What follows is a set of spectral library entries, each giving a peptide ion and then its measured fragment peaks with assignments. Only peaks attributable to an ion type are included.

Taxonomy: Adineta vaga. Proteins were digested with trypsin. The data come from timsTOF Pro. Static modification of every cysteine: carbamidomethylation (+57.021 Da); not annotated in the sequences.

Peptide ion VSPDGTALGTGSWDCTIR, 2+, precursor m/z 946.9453
442.195 (0.07) PDGTA internal;
539.245 (0.11) b6-18;
549.283 (0.15) y4;
555.281 (0.12) PDGTAL internal;
557.254 (0.15) b6;
610.283 (0.10) b7-18;
628.293 (0.25) b7;
664.307 (0.09) y5;
713.382 (0.08) a8;
723.368 (0.17) b8-18;
741.379 (0.47) b8;
798.395 (0.14) b9;
853.896 (1.00) y16^2+;
897.409 (0.16) y17^2+;
937.431 (0.08) y7;
938.435 (0.21) parent-17^2+;
938.940 (0.33) parent-17^2+ iso1;
994.444 (0.16) y8;
1095.493 (0.09) y9;
1152.509 (0.39) y10;
1153.510 (0.48) y10 iso1;
1265.601 (0.19) y11;
1336.633 (0.07) y12;
1337.640 (0.08) y12 iso1
Estimated probability: 99%